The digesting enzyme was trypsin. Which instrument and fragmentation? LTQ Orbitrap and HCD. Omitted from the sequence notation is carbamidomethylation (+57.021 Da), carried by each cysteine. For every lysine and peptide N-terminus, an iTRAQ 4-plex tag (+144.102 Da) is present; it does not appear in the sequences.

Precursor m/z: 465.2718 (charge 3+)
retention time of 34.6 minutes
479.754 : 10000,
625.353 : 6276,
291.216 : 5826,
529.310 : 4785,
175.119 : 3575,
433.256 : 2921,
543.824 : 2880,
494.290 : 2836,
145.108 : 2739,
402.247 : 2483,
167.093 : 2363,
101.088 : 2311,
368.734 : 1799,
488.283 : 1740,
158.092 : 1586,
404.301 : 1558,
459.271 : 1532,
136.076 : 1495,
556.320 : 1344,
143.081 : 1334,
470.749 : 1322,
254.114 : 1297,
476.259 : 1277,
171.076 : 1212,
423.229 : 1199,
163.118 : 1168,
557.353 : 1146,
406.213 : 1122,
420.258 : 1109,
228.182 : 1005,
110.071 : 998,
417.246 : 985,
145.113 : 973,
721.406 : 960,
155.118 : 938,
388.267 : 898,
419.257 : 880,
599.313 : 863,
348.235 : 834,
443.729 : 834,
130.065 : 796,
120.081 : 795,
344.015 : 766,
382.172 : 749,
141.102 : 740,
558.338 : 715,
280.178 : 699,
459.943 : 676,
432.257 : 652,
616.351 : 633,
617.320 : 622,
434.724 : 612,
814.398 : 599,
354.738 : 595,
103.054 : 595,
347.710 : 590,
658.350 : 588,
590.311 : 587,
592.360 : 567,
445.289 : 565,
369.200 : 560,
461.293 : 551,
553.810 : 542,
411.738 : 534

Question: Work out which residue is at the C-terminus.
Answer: Arginine (R)

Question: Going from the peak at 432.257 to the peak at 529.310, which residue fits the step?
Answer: The gap comes to 97.053. The residue that fits is proline (P), residue mass 97.053.

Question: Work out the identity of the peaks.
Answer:
- y1, 175.119
- y4, 432.257
- y5, 529.310
- y6, 658.350
- y8++, 494.290
- y9++, 543.824
- b4++, 368.734
- b5++, 433.256
- b8++, 553.810
- y1-NH3, 158.092
- a1, 280.178
- precursor-H2O+++, 459.271
- internal-GKEP, 556.320
- internal-VGKE, 558.338
- immonium Y, 136.076
- intact tag, 145.108

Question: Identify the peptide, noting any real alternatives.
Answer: YVGKEPSGLR
Probability correct: 99%